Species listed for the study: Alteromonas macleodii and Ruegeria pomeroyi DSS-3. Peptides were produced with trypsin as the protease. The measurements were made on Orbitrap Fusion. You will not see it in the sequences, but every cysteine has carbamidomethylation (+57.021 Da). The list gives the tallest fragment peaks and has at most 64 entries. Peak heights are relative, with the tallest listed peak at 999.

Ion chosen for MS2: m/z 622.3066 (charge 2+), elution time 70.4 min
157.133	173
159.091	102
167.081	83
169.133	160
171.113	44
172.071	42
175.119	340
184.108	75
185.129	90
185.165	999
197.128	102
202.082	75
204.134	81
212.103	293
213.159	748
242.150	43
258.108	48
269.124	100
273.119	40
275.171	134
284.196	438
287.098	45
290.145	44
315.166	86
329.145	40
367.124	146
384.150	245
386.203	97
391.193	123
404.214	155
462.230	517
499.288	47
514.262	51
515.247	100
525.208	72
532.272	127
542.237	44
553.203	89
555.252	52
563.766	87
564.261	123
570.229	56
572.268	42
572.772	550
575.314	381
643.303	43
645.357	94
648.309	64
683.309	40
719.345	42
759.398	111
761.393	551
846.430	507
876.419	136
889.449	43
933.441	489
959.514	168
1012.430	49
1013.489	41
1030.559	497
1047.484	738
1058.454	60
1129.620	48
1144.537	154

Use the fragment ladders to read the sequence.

From precursor m/z 622.3066 and charge 2+, the neutral mass comes to 1242.599 Da.

Starting from water plus a proton (19.018), the y series reads from the C-terminus:
y1 175.119: +156.101 = R
y2 290.145: +115.026 = D
y3 391.193: +101.048 = T
y4 462.230: +71.037 = A
y5 575.314: +113.084 = L/I
y6 761.393: +186.079 = W
y7 876.419: +115.026 = D
y8 933.441: +57.022 = G
y9 1047.484: +114.043 = N
y10 1144.537: +97.053 = P
Difference between MH+ and the last y ion: 99.07 = V

The matched sequence, VPNGDWIATDR, has a theoretical mass of 1242.599 Da. These steps cannot tell L from I.

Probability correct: 99%
Explained peaks: 175.119 y1 | 290.145 y2 | 391.193 y3 | 462.230 y4 | 575.314 y5 | 761.393 y6 | 876.419 y7 | 933.441 y8 | 1047.484 y9 | 1144.537 y10 | 572.772 y10^2 | 197.128 b2 | 273.119 y2-NH3 | 563.766 y10-H2O^2 | 564.261 y10-NH3^2 | 169.133 a2 | 157.133 IA-CO internal | 172.071 NG internal | 184.108 PN-CO internal | 185.129 IA internal | 212.103 PN internal | 269.124 PNG internal | 287.098 NGD internal | 384.150 PNGD internal | 570.229 PNGDW internal | 683.309 PNGDWI internal | 159.091 imm W
Likely also present: IVAISNLQEAGK, charge 2, m/z 621.86; its peaks: 204.134 y2 | 213.159 b2 | 275.171 y3 | 284.196 b3 | 404.214 y4 | 532.272 y5 | 645.357 y6 | 759.398 y7 | 846.430 y8 | 959.514 y9 | 1129.620 y11